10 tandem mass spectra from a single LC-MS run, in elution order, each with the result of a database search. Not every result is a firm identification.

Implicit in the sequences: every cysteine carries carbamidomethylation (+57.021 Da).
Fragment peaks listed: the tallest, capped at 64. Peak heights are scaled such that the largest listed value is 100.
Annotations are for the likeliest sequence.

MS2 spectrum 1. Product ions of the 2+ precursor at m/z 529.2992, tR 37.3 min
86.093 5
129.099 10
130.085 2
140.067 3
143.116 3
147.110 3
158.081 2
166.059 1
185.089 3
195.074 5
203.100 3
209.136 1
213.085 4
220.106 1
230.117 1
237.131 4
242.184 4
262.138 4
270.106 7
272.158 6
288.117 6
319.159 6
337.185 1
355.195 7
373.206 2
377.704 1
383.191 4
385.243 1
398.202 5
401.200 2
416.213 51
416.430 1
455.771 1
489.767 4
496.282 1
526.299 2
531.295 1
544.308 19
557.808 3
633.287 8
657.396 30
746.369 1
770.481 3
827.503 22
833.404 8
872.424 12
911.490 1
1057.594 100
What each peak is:
  147.110 y1
  262.138 y2
  319.159 y3
  416.213 y4
  544.308 y5
  657.396 y6
  770.481 y7
  827.503 y8
  288.117 b3
  401.200 b4
  911.490 b9
  130.085 y1-NH3
  398.202 y4-H2O
  526.299 y5-H2O
  455.771 y9-H2O²⁺
  213.085 b2-H2O
  270.106 b3-H2O
  383.191 b4-H2O
  496.282 b5-H2O
  203.100 a2
  373.206 a4
  1057.594 p
  242.184 internal IK
  272.158 internal TGI
  385.243 internal TGII
Candidates, best first: {"ETGIIKPGDK": "99%"}
Calculated mass: 1056.5815 Da; Bond coverage: 8 of 9; Species: Cuniculiplasma divulgatum

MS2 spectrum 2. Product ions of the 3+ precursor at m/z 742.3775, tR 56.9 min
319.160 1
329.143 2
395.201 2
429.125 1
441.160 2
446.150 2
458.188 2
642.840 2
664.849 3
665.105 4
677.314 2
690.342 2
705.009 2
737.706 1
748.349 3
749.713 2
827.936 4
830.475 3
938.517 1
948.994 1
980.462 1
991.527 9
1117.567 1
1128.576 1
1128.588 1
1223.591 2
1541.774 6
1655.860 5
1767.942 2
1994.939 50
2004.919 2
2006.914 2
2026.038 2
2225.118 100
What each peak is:
  395.201 y3
  991.527 y9
  1128.576 y10
  642.840 y12²⁺
  1541.774 y14
  827.936 y15²⁺
  1767.942 y16
  948.994 y17²⁺
  2026.038 y18
  329.143 b3
  458.188 b4
  677.314 y6-NH3
  441.160 b4-NH3
  980.462 b9-H2O
  2225.118 p
Candidates, best first: {"QAEELLEQGVHPTVIAN[Deamidated]GYR": "85%"}
Calculated mass: 2224.1124 Da; Bond coverage: 9 of 19; Species: Cuniculiplasma divulgatum

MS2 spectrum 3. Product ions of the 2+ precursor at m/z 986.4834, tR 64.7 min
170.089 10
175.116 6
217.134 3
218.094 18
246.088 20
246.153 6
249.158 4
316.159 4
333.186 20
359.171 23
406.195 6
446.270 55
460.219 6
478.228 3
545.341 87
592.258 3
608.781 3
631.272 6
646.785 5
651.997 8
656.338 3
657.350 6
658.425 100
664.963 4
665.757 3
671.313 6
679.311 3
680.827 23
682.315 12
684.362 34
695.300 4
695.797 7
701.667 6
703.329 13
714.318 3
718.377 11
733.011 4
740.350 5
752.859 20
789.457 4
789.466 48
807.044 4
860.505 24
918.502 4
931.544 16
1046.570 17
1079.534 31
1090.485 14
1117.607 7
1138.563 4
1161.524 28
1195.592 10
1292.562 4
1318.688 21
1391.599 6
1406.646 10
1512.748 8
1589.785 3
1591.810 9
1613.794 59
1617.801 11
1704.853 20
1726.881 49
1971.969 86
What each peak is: none
Candidates, best first: no reliable match

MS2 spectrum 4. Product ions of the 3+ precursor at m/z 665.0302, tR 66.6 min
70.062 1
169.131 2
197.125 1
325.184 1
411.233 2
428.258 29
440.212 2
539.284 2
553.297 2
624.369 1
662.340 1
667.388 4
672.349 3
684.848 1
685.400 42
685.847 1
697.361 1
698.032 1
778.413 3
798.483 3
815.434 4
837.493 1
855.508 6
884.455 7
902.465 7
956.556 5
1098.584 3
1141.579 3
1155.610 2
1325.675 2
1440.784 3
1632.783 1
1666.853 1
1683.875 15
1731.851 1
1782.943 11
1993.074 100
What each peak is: none
Candidates, best first: unknown

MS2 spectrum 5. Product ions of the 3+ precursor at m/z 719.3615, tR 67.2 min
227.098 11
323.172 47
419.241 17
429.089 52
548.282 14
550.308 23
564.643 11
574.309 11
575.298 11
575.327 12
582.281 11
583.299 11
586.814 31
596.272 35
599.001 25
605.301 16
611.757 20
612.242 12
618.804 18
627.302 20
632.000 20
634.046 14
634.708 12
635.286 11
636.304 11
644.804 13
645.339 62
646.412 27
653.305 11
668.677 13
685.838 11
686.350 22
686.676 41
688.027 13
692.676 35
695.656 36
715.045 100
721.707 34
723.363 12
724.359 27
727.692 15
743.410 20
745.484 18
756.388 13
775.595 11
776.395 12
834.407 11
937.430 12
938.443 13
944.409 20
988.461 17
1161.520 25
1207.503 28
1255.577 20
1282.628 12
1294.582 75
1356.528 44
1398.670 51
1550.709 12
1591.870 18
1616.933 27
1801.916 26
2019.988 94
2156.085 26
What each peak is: none
Candidates, best first: none found

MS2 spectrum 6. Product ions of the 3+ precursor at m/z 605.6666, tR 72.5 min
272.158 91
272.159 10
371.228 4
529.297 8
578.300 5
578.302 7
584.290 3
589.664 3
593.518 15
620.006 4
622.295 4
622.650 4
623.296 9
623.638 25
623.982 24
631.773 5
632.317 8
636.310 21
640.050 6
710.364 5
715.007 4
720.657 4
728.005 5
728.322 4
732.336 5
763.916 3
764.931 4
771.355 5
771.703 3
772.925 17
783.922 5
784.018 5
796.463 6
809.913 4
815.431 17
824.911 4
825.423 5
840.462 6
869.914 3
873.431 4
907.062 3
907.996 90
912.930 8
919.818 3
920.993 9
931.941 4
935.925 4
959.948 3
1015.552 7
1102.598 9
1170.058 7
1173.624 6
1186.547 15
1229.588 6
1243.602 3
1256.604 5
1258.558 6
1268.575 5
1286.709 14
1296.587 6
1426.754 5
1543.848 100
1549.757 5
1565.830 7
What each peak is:
  272.159 y3
  371.228 y4
  529.297 y6
  815.431 b7
  1015.552 b9
  1173.624 b11
  1286.709 b12
  1543.848 b15
  1426.754 b14-H2O
  907.996 p²⁺
Candidates, best first: {"LPVQDVYSITGIGTVPVG": "70%"}

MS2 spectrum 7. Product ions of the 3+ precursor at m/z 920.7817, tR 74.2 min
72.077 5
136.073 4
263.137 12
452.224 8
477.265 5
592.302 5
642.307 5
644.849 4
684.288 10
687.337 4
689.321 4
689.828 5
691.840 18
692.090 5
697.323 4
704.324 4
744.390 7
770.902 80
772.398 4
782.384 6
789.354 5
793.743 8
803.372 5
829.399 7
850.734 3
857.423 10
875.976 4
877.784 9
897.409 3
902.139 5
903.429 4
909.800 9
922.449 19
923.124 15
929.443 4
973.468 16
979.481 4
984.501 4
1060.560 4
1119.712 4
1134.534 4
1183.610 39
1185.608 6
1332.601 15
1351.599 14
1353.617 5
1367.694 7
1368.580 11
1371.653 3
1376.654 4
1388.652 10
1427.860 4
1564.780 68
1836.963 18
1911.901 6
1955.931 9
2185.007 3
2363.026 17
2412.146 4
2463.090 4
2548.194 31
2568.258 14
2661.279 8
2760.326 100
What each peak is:
  477.265 y5
  697.323 y13²⁺
  2548.194 y24
  2661.279 y25
  642.307 b6
  973.468 b9
  1183.610 b11
  1367.694 b13
  2185.007 b20
  929.443 y18-NH3²⁺
  2760.326 p
Candidates, best first: {"VLNAEDIMSPIPSPLPEDLDVASATK with a calcium ion in place of two protons (+37.947 Da); the site is not settled": "30%"}

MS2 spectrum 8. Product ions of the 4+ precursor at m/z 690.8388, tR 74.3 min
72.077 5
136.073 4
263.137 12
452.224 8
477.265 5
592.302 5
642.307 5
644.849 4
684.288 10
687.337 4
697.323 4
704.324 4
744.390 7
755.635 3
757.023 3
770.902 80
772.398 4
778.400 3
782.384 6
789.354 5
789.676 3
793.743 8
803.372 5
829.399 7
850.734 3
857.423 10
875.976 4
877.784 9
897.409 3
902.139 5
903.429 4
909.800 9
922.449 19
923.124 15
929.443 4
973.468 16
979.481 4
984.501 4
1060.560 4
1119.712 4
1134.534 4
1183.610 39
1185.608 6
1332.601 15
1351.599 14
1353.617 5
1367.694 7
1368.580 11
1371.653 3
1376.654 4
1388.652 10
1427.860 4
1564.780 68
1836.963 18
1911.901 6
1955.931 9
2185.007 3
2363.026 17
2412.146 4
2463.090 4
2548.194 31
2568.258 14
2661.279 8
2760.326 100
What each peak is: none
Candidates, best first: unknown

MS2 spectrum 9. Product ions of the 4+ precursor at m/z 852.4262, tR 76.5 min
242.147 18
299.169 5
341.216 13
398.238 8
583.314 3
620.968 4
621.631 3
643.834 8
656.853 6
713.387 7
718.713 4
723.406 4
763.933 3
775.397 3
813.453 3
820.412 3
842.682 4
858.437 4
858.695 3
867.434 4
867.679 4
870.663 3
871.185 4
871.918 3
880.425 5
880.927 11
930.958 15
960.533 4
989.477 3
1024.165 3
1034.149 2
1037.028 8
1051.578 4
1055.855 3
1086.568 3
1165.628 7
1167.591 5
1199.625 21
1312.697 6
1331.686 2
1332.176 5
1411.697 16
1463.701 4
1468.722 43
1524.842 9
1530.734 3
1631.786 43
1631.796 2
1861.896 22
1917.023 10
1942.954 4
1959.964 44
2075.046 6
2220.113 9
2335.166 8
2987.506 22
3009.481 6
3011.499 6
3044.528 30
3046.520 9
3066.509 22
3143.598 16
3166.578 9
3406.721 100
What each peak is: none
Candidates, best first: unassigned

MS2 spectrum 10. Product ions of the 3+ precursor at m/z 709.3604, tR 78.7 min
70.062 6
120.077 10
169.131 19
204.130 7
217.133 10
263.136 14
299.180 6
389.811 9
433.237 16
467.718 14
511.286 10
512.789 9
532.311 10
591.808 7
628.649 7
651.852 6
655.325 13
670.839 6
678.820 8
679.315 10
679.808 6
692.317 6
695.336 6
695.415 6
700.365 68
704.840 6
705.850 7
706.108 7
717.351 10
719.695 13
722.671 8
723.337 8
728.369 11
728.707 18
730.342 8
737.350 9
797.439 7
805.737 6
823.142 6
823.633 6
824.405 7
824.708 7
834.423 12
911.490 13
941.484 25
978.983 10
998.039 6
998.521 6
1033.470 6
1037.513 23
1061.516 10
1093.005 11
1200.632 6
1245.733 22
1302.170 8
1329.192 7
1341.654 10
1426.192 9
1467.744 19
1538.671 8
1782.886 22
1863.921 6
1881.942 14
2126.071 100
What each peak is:
  591.808 y11²⁺
  705.850 y13²⁺
  1467.744 y14
  834.423 y16²⁺
  1782.886 y17
  1881.942 y18
  941.484 y18²⁺
  998.039 y19²⁺
  737.350 y7-H2O
  1863.921 y18-H2O
  217.133 a2
  2126.071 p
Candidates, best first: {"MLVDSIGDIIISNDGATILK, carrying a calcium ion in place of two protons (+37.947 Da) at an undetermined site": "30%"}

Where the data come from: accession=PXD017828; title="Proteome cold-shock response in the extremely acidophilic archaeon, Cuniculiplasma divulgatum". The sample material stems from Cuniculiplasma divulgatum. The study asks how the acidophilic archaeon Cuniculiplasma divulgatum responds to a short cold shock. Triplicate exponential cultures grown at 37 °C were split; one half was placed at 0 °C for 3 h while the other half stayed at 37 °C, and intracellular proteomes were compared by label-free quantification. Cells bead-beaten in ammonium bicarbonate with protease inhibitors; RapiGest denaturation, DTT/iodoacetamide, overnight trypsin digestion; glycophosphorylase B standard spiked; nanoACQUITY UPLC with SYNAPT G2-Si label-free quantification. Sample details: strain: S5 (JCM 30642T); material: cells; medium: modified DSMZ medium 88. Digestion enzyme: trypsin.